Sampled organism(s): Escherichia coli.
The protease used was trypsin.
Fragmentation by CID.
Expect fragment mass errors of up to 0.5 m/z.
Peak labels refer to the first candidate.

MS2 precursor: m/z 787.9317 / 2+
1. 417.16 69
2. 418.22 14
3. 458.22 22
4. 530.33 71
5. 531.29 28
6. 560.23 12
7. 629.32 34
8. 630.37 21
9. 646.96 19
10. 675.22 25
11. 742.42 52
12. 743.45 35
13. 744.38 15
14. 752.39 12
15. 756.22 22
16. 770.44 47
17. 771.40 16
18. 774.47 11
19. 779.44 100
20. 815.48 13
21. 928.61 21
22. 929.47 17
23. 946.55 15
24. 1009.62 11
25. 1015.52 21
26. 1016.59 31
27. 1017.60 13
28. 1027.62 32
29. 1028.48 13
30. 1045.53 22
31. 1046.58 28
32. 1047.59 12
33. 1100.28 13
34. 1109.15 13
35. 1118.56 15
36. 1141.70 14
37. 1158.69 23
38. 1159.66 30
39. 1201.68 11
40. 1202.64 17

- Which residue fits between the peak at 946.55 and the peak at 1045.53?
  The difference is 98.98, which corresponds to valine (V), residue mass 99.07.

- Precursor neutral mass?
  The expression (m/z − 1.00728) × 2 evaluates to 1573.849 Da.

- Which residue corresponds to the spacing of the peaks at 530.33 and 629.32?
  The residue mass of valine (V) is 99.07, which matches the gap of 98.99.

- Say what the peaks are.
  417.16: y4; 530.33: y5 +L; 629.32: y6 +V; 742.42: y7 +L; 928.61: y9 +SV; 1015.52: y10 +S; 1201.68: y12 +GE; 560.23: b5; 946.55: b9; 1045.53: b10 +V; 1158.69: b11 +L; 418.22: y4 M+1; 531.29: y5 M+1

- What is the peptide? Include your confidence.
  {"LLM(ox)GESSVLVLGGQR": "99%"}

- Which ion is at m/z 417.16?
  The peak at m/z 417.16 is y4: the last 4 residues (GGQR), charge 1+.